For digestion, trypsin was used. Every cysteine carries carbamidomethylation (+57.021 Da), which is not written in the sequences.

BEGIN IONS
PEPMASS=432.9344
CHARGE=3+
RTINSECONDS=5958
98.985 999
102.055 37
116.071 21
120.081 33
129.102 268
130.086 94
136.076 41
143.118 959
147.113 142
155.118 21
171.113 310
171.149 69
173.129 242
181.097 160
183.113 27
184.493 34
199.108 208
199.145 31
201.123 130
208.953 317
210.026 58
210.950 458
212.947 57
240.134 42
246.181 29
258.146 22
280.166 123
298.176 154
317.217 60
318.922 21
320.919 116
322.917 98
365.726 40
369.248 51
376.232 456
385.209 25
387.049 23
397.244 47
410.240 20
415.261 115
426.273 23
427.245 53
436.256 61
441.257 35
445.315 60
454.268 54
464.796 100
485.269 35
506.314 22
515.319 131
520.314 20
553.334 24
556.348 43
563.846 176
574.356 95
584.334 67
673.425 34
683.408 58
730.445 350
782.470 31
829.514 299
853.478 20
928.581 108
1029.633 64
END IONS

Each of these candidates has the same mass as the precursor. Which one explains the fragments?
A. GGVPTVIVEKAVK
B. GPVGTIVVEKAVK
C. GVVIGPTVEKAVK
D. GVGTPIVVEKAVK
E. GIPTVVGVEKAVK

Answer: E

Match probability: 99%
Peak annotations: 147.113 y1, 246.181 y2, 317.217 y3, 445.315 y4, 574.356 y5, 673.425 y6, 730.445 y7, 365.726 y7^2+, 829.514 y8, 415.261 y8^2+, 928.581 y9, 464.796 y9^2+, 1029.633 y10, 515.319 y10^2+, 563.846 y11^2+, 376.232 y11^3+, 171.113 b2, 129.102 y1-H2O, 130.086 y1-NH3, 556.348 y5-H2O, 506.314 y10-H2O^2+, 143.118 a2, 280.166 internal-PTV-H2O, 298.176 internal-PTV, 385.209 internal-VGVE, 397.244 internal-PTVV, 454.268 internal-PTVVG, 553.334 internal-PTVVGV, 102.055 immonium E